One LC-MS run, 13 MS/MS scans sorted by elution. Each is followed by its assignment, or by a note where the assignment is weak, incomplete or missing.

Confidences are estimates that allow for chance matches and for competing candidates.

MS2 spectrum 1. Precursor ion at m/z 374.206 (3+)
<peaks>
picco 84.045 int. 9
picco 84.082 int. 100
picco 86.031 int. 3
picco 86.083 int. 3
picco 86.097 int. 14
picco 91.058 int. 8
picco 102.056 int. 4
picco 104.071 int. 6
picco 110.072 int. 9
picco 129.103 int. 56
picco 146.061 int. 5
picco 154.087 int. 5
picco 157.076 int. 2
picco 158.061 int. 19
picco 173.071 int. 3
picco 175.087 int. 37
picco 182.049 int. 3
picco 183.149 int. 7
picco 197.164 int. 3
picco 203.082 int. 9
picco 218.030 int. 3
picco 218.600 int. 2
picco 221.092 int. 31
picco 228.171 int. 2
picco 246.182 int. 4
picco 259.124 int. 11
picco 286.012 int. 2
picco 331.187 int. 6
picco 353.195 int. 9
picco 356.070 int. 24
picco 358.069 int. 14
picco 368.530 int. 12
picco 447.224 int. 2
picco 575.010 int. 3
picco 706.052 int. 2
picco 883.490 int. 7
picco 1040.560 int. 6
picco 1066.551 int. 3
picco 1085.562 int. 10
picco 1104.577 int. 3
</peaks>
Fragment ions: no ion series assigned
Interpretation: no peptide assigned

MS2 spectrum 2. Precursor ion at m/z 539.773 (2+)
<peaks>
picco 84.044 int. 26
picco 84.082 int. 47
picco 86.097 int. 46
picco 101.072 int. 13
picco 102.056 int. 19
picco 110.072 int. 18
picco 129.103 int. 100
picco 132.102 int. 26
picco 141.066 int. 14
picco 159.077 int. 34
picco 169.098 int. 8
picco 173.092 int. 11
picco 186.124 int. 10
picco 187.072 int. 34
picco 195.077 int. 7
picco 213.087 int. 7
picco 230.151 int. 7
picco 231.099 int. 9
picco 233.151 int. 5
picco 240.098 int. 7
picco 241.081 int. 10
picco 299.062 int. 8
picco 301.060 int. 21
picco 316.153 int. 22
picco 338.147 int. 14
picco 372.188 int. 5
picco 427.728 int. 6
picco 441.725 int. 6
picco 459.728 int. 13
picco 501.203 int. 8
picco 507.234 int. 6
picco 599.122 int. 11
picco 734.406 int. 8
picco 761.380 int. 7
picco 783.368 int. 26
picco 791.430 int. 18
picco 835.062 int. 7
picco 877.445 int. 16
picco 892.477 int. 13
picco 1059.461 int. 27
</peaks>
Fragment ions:
ion	m/z
immonium E-H2O	84.044
immonium K-NH3	84.082
immonium L/I	86.097
immonium Q	101.072
immonium E	102.056
y1	132.102
a2	159.077
b2	187.072
y7	734.406
y8	791.430
y9	892.477
Interpretation: GETGSGKTTQI
Confidence in the match: weak
Other candidates: GETGSGKTTQL [weak]

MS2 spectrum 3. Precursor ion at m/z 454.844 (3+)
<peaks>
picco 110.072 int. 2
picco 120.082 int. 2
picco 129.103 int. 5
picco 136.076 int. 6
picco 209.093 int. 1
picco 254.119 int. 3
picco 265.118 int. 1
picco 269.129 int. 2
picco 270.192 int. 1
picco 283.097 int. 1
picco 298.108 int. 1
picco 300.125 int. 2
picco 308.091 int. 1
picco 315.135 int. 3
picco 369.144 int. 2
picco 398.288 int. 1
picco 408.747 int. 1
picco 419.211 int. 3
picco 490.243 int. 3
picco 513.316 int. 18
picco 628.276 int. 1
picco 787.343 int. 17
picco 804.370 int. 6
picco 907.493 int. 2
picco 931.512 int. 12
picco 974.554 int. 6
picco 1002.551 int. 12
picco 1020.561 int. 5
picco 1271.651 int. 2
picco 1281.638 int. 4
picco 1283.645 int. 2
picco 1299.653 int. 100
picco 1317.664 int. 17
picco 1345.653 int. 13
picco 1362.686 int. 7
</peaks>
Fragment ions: no ion series assigned
Interpretation: unidentified

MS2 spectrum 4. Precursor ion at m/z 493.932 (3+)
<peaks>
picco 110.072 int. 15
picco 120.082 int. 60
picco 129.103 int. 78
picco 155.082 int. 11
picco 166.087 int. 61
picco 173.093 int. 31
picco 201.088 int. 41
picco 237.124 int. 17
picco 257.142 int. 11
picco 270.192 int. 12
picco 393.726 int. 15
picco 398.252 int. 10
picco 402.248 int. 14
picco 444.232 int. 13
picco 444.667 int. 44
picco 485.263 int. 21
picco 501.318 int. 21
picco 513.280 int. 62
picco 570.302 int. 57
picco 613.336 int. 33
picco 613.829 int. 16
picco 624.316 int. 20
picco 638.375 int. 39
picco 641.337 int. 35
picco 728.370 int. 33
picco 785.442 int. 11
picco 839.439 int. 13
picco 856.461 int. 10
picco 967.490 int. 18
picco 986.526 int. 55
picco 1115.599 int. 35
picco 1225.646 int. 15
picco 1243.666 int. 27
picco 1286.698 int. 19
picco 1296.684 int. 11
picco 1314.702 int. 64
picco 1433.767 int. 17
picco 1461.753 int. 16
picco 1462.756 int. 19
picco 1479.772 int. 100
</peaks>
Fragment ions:
ion	m/z
immonium F	120.082
y1	166.087
y2	237.124
b4++	257.142
b2	270.192
b3	398.252
b4	513.280
b5	570.302
b11-H2O++	613.336
b11-NH3++	613.829
y5	624.316
b6	641.337
b7	728.370
y7	839.439
b8	856.461
y9	967.490
b10	1115.599
b11-H2O	1225.646
b11	1243.666
a12	1286.698
b12-H2O	1296.684
b12	1314.702
precursor	1479.772
Interpretation: RLQDGASKMKQAF
Confidence in the match: very strong
Other candidates: n/a
Theoretical neutral mass: 1478.7664 Da | Protein: Rho family-interacting cell polarization regulator 2 (RIPOR2, Q9Y4F9) | Location: 151-163 | Organism: Homo sapiens

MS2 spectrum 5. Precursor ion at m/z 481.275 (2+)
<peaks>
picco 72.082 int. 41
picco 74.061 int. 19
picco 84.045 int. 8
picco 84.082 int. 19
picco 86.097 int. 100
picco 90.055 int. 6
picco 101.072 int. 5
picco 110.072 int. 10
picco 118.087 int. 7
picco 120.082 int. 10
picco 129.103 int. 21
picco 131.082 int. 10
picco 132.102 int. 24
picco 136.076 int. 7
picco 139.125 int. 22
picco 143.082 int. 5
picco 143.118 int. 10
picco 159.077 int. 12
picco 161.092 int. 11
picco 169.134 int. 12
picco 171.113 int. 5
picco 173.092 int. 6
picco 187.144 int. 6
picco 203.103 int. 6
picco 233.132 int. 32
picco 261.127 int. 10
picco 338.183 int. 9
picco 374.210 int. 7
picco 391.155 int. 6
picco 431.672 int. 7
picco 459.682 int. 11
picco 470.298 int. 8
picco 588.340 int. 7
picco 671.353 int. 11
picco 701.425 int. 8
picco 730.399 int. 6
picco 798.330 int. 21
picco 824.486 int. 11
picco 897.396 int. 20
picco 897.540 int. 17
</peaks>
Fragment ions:
ion	m/z
immonium V	72.082
immonium E-H2O	84.045
immonium K-NH3	84.082
immonium L/I	86.097
y1	90.055
y2-H2O	143.082
y2	161.092
a2	233.132
b2	261.127
b3	374.210
internal LEKV	470.298
y6	588.340
y7	701.425
Interpretation: M[Oxidation]LLEKVAAA
Confidence in the match: weak
Other candidates: n/a

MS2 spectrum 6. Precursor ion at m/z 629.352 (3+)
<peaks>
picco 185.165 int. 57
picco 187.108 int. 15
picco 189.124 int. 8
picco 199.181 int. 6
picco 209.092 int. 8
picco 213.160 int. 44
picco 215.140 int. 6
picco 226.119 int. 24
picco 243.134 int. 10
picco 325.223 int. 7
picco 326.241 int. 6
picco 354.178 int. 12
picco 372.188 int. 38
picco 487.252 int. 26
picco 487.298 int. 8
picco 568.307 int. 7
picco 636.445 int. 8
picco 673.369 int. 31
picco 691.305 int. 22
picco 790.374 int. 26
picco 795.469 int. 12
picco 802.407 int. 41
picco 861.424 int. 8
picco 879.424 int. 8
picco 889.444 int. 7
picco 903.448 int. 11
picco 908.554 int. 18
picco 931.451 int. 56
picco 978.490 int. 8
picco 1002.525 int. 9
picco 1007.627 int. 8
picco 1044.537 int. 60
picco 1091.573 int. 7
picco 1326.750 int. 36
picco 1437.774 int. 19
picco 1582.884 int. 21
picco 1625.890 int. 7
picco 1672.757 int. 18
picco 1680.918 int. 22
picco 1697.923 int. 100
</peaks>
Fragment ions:
ion	m/z
y2	189.124
b2-H2O	226.119
internal PVK	325.223
b3-H2O	354.178
b3	372.188
b5	568.307
internal PVKVLV	636.445
b7	795.469
y8-H2O	861.424
y8	879.424
b8	908.554
y9	978.490
b9	1007.627
y10	1091.573
b14	1582.884
y15-NH3	1625.890
b15-NH3	1680.918
b15	1697.923
Interpretation: DKQPVKVLVGKNFEDVA
Confidence in the match: strong
Other candidates: n/a
Theoretical neutral mass: 1885.0309 Da | Protein: Protein disulfide-isomerase (P4HB, P07237) | Location: 365-381 | Organism: Homo sapiens

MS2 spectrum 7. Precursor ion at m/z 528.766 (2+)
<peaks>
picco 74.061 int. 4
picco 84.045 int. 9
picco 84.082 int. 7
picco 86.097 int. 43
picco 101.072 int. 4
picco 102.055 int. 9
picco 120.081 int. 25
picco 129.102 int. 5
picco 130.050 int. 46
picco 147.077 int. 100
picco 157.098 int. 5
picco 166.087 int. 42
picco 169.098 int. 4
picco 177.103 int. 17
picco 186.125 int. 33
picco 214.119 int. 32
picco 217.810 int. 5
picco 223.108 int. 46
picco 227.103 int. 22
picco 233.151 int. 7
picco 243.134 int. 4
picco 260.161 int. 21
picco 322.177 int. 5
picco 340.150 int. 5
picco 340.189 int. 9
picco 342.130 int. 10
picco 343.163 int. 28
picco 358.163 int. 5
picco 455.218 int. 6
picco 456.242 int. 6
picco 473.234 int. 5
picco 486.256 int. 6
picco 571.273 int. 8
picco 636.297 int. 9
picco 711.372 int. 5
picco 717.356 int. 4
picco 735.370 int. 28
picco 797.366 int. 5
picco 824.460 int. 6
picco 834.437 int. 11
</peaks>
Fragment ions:
ion	m/z
immonium E-H2O	84.045
immonium L/I	86.097
immonium Q	101.072
immonium E	102.055
y1-NH3	130.050
y1	147.077
a2	186.125
b2	214.119
internal PE	227.103
y2-NH3	243.134
y2	260.161
internal EID-H2O	340.150
internal PEI	340.189
internal DPE	342.130
b3	343.163
internal EID	358.163
internal EIDP	455.218
b4	456.242
y4	486.256
b5	571.273
b7	797.366
Interpretation: NVEIDPEIQ
Confidence in the match: strong
Other candidates: NVELDPEIQ [very weak]
Theoretical neutral mass: 1055.5135 Da
Apparently also in the isolation window: KTQDYVVGF (2+), giving y1 166.087, y2 223.108, y3 322.177, b4 473.234, b5 636.297, b6 735.370, b7 834.437

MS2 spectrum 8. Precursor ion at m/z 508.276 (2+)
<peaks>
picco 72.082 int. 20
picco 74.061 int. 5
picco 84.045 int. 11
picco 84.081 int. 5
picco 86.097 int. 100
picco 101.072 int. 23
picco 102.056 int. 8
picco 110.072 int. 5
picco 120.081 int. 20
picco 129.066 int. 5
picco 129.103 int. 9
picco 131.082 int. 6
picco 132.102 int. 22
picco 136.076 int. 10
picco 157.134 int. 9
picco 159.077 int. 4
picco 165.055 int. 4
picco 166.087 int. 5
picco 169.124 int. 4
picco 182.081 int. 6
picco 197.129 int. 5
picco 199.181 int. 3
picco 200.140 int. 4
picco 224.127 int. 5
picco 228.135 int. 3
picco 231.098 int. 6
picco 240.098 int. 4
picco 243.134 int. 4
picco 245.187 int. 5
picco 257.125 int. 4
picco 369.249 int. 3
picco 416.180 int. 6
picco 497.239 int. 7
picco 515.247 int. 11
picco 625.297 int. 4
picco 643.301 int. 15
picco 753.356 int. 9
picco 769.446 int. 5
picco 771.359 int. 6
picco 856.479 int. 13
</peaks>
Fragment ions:
ion	m/z
immonium E-H2O	84.045
immonium K-NH3	84.081
immonium L/I	86.097
immonium Q	101.072
immonium E	102.056
y1	132.102
y2	245.187
internal QQ	257.125
b4-H2O	497.239
b4	515.247
b5-H2O	625.297
b5	643.301
b6-H2O	753.356
b6	771.359
Interpretation: KEEQQQLL
Confidence in the match: weak
Other candidates: QASEVQQLL [very weak]

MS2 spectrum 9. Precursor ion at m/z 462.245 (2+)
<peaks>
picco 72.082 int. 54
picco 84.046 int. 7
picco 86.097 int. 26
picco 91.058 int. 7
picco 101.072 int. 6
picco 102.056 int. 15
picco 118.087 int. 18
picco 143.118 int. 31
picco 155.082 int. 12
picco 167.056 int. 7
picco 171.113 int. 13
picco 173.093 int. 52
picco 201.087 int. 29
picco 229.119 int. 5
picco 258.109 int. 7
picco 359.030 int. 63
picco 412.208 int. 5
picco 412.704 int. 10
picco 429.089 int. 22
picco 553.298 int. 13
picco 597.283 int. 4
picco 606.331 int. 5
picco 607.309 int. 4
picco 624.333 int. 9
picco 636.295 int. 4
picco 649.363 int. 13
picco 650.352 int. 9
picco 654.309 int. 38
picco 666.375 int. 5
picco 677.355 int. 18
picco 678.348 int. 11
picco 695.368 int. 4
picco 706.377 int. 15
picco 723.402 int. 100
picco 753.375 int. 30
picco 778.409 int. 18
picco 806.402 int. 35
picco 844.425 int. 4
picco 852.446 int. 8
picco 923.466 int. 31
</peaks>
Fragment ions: no ion series assigned
Interpretation: unknown

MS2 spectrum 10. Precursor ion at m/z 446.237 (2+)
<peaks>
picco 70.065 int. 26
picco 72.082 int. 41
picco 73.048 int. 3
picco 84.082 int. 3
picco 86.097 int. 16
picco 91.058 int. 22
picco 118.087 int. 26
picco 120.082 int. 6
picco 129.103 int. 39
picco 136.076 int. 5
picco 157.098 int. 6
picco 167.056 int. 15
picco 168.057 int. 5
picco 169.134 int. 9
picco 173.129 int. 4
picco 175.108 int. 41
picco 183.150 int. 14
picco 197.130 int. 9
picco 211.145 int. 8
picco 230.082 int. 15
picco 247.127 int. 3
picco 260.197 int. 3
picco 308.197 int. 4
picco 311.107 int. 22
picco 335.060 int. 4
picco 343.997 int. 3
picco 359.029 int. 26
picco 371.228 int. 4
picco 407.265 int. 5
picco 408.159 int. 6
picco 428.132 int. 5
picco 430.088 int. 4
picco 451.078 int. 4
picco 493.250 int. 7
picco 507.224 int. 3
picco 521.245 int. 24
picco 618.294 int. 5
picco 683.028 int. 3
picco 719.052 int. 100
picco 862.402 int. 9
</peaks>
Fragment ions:
ion	m/z
immonium P	70.065
immonium V	72.082
immonium L/I	86.097
y1	118.087
immonium Y	136.076
y2-H2O	157.098
y2	175.108
internal PIP	308.197
b2	311.107
y4	371.228
internal PIPV	407.265
b3	408.159
a4	493.250
b4	521.245
b5	618.294
Interpretation: YM[Oxidation]PIPVGV
Confidence in the match: strong
Other candidates: n/a
Theoretical neutral mass: 890.4572 Da | Protein: 3-hydroxy-3-methylglutaryl-coenzyme A reductase (HMGCR, P04035) | Location: 533-540 | Organism: Homo sapiens

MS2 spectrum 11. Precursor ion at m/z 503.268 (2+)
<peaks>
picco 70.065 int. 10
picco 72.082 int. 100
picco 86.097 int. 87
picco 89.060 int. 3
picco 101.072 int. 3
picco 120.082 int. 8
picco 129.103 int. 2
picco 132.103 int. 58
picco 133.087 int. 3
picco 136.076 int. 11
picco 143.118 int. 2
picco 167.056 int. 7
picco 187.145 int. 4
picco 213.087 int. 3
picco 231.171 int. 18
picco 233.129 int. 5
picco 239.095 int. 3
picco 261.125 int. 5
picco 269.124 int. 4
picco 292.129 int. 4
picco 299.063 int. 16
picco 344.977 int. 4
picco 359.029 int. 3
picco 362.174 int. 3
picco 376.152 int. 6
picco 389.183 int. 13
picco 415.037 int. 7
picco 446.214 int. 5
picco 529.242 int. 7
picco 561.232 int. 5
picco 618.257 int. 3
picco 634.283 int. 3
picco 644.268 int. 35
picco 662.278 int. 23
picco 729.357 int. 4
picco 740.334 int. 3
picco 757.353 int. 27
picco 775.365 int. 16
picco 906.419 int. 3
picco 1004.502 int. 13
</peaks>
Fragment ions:
ion	m/z
immonium P	70.065
immonium V	72.082
immonium L/I	86.097
immonium Q	101.072
y1	132.103
immonium Y	136.076
b2	213.087
y2	231.171
internal PY-CO	233.129
internal PY	261.125
internal YQ	292.129
b3	376.152
internal PYQ	389.183
b5	561.232
a6	634.283
b6-H2O	644.268
b6	662.278
b7-H2O	757.353
b7	775.365
Interpretation: DPYQGTIVL
Confidence in the match: strong
Other candidates: n/a
Theoretical neutral mass: 1004.5179 Da | Protein: Methionine synthase (MTR, Q99707) | Location: 769-777 | Organism: Homo sapiens

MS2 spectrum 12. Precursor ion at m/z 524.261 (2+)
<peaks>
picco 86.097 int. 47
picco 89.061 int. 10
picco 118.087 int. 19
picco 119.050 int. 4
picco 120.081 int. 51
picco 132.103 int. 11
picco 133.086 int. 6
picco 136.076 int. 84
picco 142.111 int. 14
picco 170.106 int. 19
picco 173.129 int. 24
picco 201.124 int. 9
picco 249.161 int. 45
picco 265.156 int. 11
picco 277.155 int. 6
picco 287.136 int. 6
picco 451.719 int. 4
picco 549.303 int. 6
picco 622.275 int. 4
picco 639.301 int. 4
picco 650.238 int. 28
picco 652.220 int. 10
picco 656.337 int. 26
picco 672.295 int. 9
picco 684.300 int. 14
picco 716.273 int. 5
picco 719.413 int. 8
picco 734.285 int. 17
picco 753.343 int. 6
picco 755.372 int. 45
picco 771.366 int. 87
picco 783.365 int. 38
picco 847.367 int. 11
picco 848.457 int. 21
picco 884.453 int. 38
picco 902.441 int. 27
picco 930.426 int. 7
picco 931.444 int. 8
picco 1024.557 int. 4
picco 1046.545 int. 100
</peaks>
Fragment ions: no ion series assigned
Interpretation: no confident match

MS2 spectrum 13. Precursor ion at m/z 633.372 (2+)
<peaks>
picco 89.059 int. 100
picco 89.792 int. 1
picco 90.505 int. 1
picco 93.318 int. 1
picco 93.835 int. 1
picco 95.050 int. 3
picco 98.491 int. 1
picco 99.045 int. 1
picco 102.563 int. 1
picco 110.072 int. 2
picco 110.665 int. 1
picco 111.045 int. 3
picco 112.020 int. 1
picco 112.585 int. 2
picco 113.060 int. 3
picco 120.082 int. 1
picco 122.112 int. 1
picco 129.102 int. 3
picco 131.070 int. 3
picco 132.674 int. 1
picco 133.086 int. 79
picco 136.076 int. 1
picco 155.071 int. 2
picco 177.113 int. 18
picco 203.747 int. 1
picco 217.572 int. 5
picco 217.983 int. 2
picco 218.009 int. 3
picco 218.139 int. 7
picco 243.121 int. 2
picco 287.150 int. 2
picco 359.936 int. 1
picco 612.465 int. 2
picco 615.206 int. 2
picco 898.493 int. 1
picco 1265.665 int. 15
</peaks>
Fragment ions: no ion series assigned
Interpretation: unassigned

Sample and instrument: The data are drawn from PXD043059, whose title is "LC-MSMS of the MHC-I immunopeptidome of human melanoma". The biological source of the sample is Homo sapiens. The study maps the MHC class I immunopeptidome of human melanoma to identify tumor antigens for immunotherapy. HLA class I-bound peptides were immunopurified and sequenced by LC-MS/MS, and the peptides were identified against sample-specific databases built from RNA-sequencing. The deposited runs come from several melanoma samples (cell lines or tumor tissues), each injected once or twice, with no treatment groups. Tissue or cell lysis in CHAPS buffer, MHC I immunoprecipitation with W6/32 antibody beads, acid elution, C18 stage-tip peptide isolation; nanoLC-MS/MS on Orbitrap (Q Exactive HF / HF-X), positive mode, data-dependent acquisition. No protease was added before measurement.